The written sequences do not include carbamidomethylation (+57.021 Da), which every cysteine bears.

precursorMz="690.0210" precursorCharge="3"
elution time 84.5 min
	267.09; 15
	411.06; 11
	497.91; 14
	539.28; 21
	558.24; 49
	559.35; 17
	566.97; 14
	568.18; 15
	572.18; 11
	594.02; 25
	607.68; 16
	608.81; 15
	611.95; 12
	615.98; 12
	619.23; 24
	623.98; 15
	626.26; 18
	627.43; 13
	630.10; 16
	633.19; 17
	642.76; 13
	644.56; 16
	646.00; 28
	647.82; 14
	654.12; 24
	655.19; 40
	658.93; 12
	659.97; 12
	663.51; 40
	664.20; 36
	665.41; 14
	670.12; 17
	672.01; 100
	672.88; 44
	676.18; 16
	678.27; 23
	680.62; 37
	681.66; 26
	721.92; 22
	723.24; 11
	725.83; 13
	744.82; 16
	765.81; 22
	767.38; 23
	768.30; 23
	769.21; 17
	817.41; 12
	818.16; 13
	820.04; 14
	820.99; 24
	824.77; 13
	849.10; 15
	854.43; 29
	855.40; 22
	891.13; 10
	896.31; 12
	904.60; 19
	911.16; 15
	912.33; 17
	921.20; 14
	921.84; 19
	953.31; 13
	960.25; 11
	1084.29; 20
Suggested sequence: LIDRPCGVGFVDLSQYTK, probability 99%
PTMs: only the fixed ones | Chemical formula: C92H146N24O28S | Calculated mass: 2067.0459 Da | Precursor error: -2.3 ppm | Bond coverage: 7 of 17 | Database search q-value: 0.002 | Protein match: Peptidase S1 domain-containing protein (PMACD_LOCUS9467, A0A821TSI7) | Residues: 237-254 | Precursor neutral mass: 2067.041 Da
Interpreted peaks:
	267.09; 15 [?]
	411.06; 11 [y3]
	497.91; 14 [?]
	539.28; 21 [y4]
	558.24; 49 [b10^2]
	559.35; 17 [?]
	566.97; 14 [?]
	568.18; 15 [?]
	572.18; 11 [?]
	594.02; 25 [?]
	607.68; 16 [?]
	608.81; 15 [?]
	611.95; 12 [?]
	615.98; 12 [?]
	619.23; 24 [?]
	623.98; 15 [?]
	626.26; 18 [y5]
	627.43; 13 [?]
	630.10; 16 [?]
	633.19; 17 [?]
	642.76; 13 [?]
	644.56; 16 [?]
	646.00; 28 [?]
	647.82; 14 [?]
	654.12; 24 [?]
	655.19; 40 [?]
	658.93; 12 [?]
	659.97; 12 [?]
	663.51; 40 [?]
	664.20; 36 [?]
	665.41; 14 [?]
	670.12; 17 [?]
	672.01; 100 [?]
	672.88; 44 [?]
	676.18; 16 [?]
	678.27; 23 [?]
	680.62; 37 [?]
	681.66; 26 [?]
	721.92; 22 [b13^2]
	723.24; 11 [?]
	725.83; 13 [?]
	744.82; 16 [?]
	765.81; 22 [?]
	767.38; 23 [?]
	768.30; 23 [?]
	769.21; 17 [?]
	817.41; 12 [?]
	818.16; 13 [?]
	820.04; 14 [?]
	820.99; 24 [?]
	824.77; 13 [?]
	849.10; 15 [?]
	854.43; 29 [y7]
	855.40; 22 [?]
	891.13; 10 [?]
	896.31; 12 [?]
	904.60; 19 [?]
	911.16; 15 [b16^2]
	912.33; 17 [?]
	921.20; 14 [?]
	921.84; 19 [y16^2]
	953.31; 13 [?]
	960.25; 11 [?]
	1084.29; 20 [?]

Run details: Organism: Pieris rapae rapae. Protein cleavage by trypsin. Peptides were fragmented with CID and the spectra were recorded on Orbitrap Fusion Lumos. Expect fragment mass errors of up to 0.5 m/z.